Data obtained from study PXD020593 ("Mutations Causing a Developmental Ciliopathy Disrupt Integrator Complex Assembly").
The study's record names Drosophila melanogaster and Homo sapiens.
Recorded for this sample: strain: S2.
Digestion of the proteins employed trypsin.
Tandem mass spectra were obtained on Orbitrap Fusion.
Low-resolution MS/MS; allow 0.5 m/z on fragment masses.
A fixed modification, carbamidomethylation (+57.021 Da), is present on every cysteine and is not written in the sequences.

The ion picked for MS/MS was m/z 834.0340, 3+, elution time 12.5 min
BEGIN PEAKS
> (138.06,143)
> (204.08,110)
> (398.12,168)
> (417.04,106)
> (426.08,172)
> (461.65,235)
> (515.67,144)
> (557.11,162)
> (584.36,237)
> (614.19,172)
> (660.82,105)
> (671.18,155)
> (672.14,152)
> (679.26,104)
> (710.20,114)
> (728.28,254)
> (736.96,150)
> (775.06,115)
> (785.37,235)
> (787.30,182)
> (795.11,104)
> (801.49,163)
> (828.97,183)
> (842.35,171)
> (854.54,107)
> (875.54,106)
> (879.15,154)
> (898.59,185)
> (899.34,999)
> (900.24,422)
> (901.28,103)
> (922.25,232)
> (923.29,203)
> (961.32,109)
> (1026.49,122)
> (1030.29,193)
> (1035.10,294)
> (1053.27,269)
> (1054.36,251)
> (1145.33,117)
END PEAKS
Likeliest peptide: SGPRPGGGAGGAMNSTN[+0.9840]MGGGGGGGGGGGPR (prob. 0.30); SGPRPGGGAGGAMN[+0.9840]STNMGGGGGGGGGGGPR (prob. 0.05); SGPRPGGGAGGAMNSTNMGGGGGGGGGGGPR selected as M+1 (prob. 0.05)
Precursor neutral mass: 2499.080 Da
Peak assignments, taking the likeliest candidate:
BEGIN PEAKS
> (138.06,143) none
> (204.08,110) none
> (398.12,168) b4
> (417.04,106) none
> (426.08,172) b11++ or y5-NH3
> (461.65,235) b12++
> (515.67,144) y14++
> (557.11,162) y7
> (584.36,237) b14++
> (614.19,172) y8
> (660.82,105) none
> (671.18,155) y9
> (672.14,152) none
> (679.26,104) none
> (710.20,114) y10-H2O
> (728.28,254) y10
> (736.96,150) none
> (775.06,115) none
> (785.37,235) y11
> (787.30,182) none
> (795.11,104) none
> (801.49,163) b18++
> (828.97,183) none
> (842.35,171) y12
> (854.54,107) none
> (875.54,106) none
> (879.15,154) none
> (898.59,185) none
> (899.34,999) y13
> (900.24,422) y13 13C
> (901.28,103) none
> (922.25,232) b12
> (923.29,203) none
> (961.32,109) none
> (1026.49,122) none
> (1030.29,193) y14
> (1035.10,294) none
> (1053.27,269) b13
> (1054.36,251) none
> (1145.33,117) y15
END PEAKS